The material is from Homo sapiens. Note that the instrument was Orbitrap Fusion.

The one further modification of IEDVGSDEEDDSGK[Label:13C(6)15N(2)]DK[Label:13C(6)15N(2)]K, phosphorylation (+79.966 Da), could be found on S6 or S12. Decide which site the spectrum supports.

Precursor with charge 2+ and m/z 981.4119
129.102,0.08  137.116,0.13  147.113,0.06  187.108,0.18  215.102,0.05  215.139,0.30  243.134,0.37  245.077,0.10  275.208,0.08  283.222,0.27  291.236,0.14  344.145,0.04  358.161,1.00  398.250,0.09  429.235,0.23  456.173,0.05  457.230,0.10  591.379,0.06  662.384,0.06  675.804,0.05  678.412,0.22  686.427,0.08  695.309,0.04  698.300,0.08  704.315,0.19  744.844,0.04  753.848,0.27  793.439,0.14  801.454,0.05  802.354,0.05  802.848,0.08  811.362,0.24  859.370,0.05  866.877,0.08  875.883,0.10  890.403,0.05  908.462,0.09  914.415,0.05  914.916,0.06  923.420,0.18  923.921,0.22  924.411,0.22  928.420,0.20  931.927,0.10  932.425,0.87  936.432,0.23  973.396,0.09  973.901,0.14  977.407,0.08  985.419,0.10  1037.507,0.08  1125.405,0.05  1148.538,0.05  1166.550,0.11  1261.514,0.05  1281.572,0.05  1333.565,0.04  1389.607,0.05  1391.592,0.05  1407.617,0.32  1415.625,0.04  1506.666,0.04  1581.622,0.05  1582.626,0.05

For y6 at 678.412, y7 at 793.439 and y10 at 1166.550, S6 gives a match and placement on S12 gives none. The modification is located at S6, i.e. IEDVGS[Phospho]DEEDDSGK[Label:13C(6)15N(2)]DK[Label:13C(6)15N(2)]K.

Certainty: 99%
What each peak is: 129.102 y1-18 | 147.113 y1 | 187.108 int(DV-28) | 215.102 int(DV) | 215.139 a2 | 243.134 b2 | 245.077 int(ED) | 283.222 y2 | 344.145 int(EDV) | 358.161 b3 | 398.250 y3 | 429.235 a4 | 457.230 b4 | 591.379 y5 | 675.804 y12-98^2 | 678.412 y6 | 698.300 b7-98 | 704.315 y13-98^2 | 753.848 y14-98^2 | 793.439 y7 | 811.362 y15-98^2 | 859.370 b16-98^2 | 875.883 y16-98^2 | 908.462 y8 | 932.425 parent-98^2 | 1037.507 y9 | 1148.538 y10-18 | 1166.550 y10 | 1281.572 y11 | 1407.617 y13-98 | 1581.622 b15-98 | 1582.626 b15-98 13C